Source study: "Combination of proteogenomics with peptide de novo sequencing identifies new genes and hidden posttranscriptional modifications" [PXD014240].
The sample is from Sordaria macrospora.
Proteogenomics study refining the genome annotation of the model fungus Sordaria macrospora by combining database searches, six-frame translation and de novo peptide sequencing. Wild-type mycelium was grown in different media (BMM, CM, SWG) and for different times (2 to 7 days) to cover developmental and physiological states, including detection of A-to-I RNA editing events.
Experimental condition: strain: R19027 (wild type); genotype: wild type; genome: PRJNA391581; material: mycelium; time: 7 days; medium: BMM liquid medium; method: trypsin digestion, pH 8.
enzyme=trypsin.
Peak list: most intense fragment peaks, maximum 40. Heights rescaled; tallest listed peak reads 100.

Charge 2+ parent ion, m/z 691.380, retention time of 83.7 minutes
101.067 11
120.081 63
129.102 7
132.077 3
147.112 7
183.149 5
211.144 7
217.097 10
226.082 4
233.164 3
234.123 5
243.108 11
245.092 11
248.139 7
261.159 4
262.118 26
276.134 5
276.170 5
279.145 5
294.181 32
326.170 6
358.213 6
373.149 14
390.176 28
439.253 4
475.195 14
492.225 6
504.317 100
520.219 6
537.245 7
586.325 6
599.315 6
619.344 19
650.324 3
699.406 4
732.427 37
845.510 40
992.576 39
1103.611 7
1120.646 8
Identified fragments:
y1 +K	147.112
y2 +F	294.181
y4 +PI	504.317
y5 +D	619.344
y6 +L	732.427
y7 +I	845.510
y8 +F	992.576
y9 +Q	1120.646
b2 +FN	262.118
b3 +Q	390.176
b4 +F	537.245
b5 +I	650.324
y1-H2O	129.102
y2-H2O	276.170
y9-NH3	1103.611
b2-NH3	245.092
b3-NH3	373.149
b4-NH3	520.219
a2	234.123
internal-PI-CO	183.149
internal-PI	211.144
internal-FI-CO	233.164
internal-NQ	243.108
internal-QF-CO	248.139
internal-FI	261.159
internal-QF	276.134
internal-LDP	326.170
internal-PIF	358.213
internal-ILDP	439.253
imm F	120.081
Rank 1: FNQFILDPIFK, probability 0.99
Modifications: none; Calculated mass: 1380.7442 Da; Explained intensity: 88%; Bonds covered: 8 of 10; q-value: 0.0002; Protein's organism: Sordaria macrospora; Peptide ends: one end was not made by the enzyme; Residues whose order the peaks leave open: F1-N2, P8-I9